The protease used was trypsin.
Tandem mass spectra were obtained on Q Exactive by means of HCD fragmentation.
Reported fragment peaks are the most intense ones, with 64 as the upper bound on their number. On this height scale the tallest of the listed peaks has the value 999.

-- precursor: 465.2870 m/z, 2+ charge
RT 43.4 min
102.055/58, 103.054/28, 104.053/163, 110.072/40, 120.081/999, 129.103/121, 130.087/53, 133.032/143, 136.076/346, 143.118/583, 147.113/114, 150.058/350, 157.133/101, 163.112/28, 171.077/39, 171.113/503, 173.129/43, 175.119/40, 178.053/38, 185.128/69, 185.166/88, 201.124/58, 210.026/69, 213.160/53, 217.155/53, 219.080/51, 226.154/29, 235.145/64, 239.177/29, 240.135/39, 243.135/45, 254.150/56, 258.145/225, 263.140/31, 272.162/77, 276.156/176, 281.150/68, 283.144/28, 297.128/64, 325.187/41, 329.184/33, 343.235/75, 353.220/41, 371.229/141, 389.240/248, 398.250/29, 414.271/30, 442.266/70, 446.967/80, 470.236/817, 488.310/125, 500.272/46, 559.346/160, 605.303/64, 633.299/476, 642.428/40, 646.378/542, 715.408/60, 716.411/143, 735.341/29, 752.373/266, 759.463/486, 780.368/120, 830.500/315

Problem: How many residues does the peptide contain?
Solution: 9 residues.

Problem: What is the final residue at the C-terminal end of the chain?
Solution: That is lysine (K).

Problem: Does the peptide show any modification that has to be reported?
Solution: No, there is none to report.

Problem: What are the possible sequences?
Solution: VALSAVLEK
Confidence in the match: 99%

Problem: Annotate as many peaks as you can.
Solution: 102.055 (immonium E), 129.103 (y_1-18), 130.087 (y_1-17), 143.118 (a_2), 147.113 (y_1), 171.113 (b_2), 254.150 (int(ALS-18)), 258.145 (y_2-18), 272.162 (int(ALS)), 276.156 (y_2), 343.235 (a_4), 353.220 (b_4-18), 371.229 (b_4), 389.240 (y_3), 414.271 (a_5), 442.266 (b_5), 488.310 (y_4), 559.346 (y_5), 646.378 (y_6), 759.463 (y_7), 830.500 (y_8)